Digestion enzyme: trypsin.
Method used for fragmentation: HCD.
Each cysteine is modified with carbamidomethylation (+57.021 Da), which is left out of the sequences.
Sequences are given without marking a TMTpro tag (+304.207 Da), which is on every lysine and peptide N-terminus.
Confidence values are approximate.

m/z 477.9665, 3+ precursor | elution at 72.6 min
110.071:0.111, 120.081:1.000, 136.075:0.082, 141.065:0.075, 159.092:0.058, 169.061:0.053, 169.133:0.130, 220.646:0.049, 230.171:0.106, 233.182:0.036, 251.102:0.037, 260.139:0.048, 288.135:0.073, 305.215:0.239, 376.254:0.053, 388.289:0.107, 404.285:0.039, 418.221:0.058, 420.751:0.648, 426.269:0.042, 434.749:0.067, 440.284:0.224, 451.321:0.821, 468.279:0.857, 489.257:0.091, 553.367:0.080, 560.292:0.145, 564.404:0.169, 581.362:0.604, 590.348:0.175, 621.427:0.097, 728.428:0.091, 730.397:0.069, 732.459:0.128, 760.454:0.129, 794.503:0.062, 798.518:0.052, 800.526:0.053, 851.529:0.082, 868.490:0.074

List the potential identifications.
#1 YLFT[Dehydrated]GLK 0.90

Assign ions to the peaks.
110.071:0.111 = n/a, 120.081:1.000 = imm F, 136.075:0.082 = imm Y, 141.065:0.075 = T[Dehydrated]G internal, 159.092:0.058 = n/a, 169.061:0.053 = n/a, 169.133:0.130 = n/a, 220.646:0.049 = n/a, 230.171:0.106 = n/a, 233.182:0.036 = n/a, 251.102:0.037 = n/a, 260.139:0.048 = n/a, 288.135:0.073 = FT[Dehydrated]G internal, 305.215:0.239 = cleaved tag, 376.254:0.053 = n/a, 388.289:0.107 = n/a, 404.285:0.039 = n/a, 418.221:0.058 = n/a, 420.751:0.648 = n/a, 426.269:0.042 = y5^2+, 434.749:0.067 = n/a, 440.284:0.224 = a1, 451.321:0.821 = y1, 468.279:0.857 = b1, 489.257:0.091 = n/a, 553.367:0.080 = a2, 560.292:0.145 = n/a, 564.404:0.169 = y2, 581.362:0.604 = b2, 590.348:0.175 = n/a, 621.427:0.097 = y3, 728.428:0.091 = b3, 730.397:0.069 = n/a, 732.459:0.128 = n/a, 760.454:0.129 = n/a, 794.503:0.062 = n/a, 798.518:0.052 = n/a, 800.526:0.053 = n/a, 851.529:0.082 = y5, 868.490:0.074 = b5

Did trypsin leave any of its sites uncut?
Zero missed sites.